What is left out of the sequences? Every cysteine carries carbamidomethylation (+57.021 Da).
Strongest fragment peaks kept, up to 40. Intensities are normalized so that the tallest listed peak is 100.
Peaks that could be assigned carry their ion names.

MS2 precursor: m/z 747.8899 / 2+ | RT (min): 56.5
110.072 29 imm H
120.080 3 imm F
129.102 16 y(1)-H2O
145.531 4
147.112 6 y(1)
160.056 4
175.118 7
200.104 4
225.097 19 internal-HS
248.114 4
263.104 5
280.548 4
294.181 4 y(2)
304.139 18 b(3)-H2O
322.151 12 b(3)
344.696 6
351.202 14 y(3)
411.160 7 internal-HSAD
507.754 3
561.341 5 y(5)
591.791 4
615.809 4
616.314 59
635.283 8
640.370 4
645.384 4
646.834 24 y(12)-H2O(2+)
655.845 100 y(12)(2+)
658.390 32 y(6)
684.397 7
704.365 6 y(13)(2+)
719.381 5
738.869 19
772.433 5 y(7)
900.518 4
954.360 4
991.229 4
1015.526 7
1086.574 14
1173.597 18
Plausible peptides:
* SPHSADKNPPIGFK 0.99
PTMs: none; Molecular formula: C67H103N19O20; Error: +1.7 ppm; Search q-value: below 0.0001; Stretches of unproven order: S4-K7, P10-I11

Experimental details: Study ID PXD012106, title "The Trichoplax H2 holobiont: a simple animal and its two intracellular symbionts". The sample originates from Trichoplax sp. H2. Experimental condition: material: whole animals. The digest was prepared with trypsin. Acquisition: HCD on Q Exactive.